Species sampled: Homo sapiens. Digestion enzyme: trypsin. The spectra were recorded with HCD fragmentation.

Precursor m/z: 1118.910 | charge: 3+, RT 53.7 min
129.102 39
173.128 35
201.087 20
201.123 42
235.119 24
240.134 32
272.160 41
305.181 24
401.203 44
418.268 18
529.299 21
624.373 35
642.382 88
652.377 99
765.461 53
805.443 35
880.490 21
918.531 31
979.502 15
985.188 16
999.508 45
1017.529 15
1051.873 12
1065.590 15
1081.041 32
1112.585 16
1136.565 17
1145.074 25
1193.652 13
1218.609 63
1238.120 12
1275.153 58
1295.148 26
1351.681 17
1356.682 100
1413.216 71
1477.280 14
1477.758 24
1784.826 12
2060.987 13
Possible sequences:
* SLAEKLYLFQYPVRPASMTYDDIPHLSAK isolated at M+1, probability 0.90
Modifications: none
Calculated monoisotopic mass: 3352.7166 Da
Residues the ladder does not order: S1-L2, P12-D21, P24-H25, S27-K29
Explained peaks: 129.102 is y1-H2O, 173.128 is a2, 201.087 is AE internal, 201.123 is b2, 235.119 is PH internal, 272.160 is b3, 305.181 is y3, 401.203 is b4, 418.268 is y4, 529.299 is b5, 624.373 is b6-H2O, 642.382 is b6, 652.377 is y6, 765.461 is y7, 805.443 is b7, 880.490 is y8, 918.531 is b8, 999.508 is y18^2, 1051.873 is y27^3, 1065.590 is b9, 1081.041 is y19^2, 1112.585 is prec-H2O^3, 1136.565 is y20-NH3^2, 1145.074 is y20^2, 1193.652 is b10, 1218.609 is y21^2, 1275.153 is y22^2, 1295.148 is b22^2, 1351.681 is b23^2, 1356.682 is y23^2, 1413.216 is y24^2, 1477.280 is y25^2